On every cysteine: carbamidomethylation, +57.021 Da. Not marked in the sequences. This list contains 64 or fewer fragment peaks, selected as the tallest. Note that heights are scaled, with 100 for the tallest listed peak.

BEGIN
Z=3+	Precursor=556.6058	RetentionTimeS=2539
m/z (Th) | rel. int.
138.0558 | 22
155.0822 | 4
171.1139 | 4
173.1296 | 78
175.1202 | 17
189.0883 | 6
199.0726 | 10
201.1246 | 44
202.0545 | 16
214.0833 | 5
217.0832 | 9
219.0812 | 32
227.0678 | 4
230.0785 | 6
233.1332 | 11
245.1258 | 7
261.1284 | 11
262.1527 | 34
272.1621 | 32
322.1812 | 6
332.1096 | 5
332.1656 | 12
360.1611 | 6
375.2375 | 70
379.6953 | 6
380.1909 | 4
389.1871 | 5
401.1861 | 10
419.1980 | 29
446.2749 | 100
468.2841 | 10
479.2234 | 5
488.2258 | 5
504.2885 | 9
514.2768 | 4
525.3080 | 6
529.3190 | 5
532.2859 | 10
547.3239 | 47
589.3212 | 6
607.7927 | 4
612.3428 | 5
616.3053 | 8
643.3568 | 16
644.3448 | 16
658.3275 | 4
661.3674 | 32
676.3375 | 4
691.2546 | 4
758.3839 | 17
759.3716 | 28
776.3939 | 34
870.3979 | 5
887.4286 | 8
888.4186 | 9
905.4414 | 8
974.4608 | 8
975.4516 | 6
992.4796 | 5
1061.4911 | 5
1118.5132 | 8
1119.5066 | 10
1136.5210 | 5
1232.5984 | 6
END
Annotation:
446.27 y4+
173.13 a2+
375.24 y3+
547.32 y5+
201.12 b2+
776.39 y7+
262.15 y2+
661.37 y6+
219.08 int. AM(+15.99)
272.16 b3+
419.20 b4+
759.37 y7-NH3+
175.12 y1+
758.38 y7-H2O+
643.36 y6-H2O+
644.34 y6-NH3+
332.17 int. LAM(+15.99)
233.13 int. M(+15.99)L-CO
261.13 int. M(+15.99)L
532.29 b5+
199.07 int. SE-H2O
1119.51 y11-NH3+
401.19 b4-H2O+
468.28 b5-CH4SO+
217.08 int. SE
888.42 y8-NH3+
504.29 a5+
887.43 y8-H2O+
905.44 y8+
1118.51 y11-H2O+
974.46 y9-H2O+
616.31 y12-H2O++
245.13 y2-NH3+
525.31 b6-CH4SO+
379.70 y7-H2O++
975.45 y9-NH3+
189.09 int. SE-CO
322.18 y6-H2O++
230.08 int. DN
1061.49 y10-H2O+
488.23 y9-NH3++
332.11 int. SED
389.19 int. AM(+15.99)LG
992.48 y9+
612.34 b7-CH4SO+
1136.52 y11+
676.34 b7+
658.33 b7-H2O+
514.28 b5-H2O+
380.19 y7-NH3++
171.11 int. LG
Top candidate: SLAM(+15.99)LGSSEDNTALSR, 0.99
PTMs: oxidation on M4
Molecular formula: C66H114N20O28S
Calculated mass: 1666.7832 Da
Share of listed intensity explained: 91%
Bonds covered: 13 of 15
Protein: Sorting nexin-1 (SNX1, Q13596)
Taxon: Homo sapiens
Neutral mass: 1666.796 Da

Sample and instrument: Source organism: Homo sapiens. The proteins were cleaved with trypsin. Fragmentation was done with HCD.